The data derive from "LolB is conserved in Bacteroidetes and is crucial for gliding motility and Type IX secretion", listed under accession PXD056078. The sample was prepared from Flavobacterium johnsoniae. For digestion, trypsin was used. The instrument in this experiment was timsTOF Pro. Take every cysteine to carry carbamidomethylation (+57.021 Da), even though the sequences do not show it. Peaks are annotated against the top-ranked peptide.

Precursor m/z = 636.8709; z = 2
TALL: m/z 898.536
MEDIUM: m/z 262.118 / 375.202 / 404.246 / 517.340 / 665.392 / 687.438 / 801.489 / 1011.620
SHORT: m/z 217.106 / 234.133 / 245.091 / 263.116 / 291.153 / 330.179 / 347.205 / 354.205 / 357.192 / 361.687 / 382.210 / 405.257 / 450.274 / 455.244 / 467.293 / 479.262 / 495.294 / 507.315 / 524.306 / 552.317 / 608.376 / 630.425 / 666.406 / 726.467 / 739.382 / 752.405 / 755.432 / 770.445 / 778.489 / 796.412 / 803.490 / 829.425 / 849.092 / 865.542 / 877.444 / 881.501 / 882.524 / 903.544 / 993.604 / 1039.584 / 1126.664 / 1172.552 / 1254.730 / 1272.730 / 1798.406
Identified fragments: 404.246 y4 | 517.340 y5 | 630.425 y6 | 687.438 y7 | 801.489 y8 | 898.536 y9 | 1011.620 y10 | 262.118 b2 | 375.202 b3 | 1039.584 b10 | 881.501 y9-NH3 | 993.604 y10-H2O | 245.091 b2-NH3 | 357.192 b3-H2O | 739.382 b7-NH3 | 347.205 a3 | 1272.730 p | 382.210 internal LPNG | 495.294 internal PNGLL | 552.317 internal PNGLLG
Peptide call: FNLPNGLLGISK (confidence 99%)
Calculated monoisotopic mass: 1271.7238 Da
Precursor error: +2.7 ppm
Share of listed intensity explained: 76%
Protein match: DUF3570 domain-containing protein (SAMN05444388_12510, A0A1M5W928)
Protein positions: 352-363
Residues the ladder does not order: F1-N2, G9-I10, S11-K12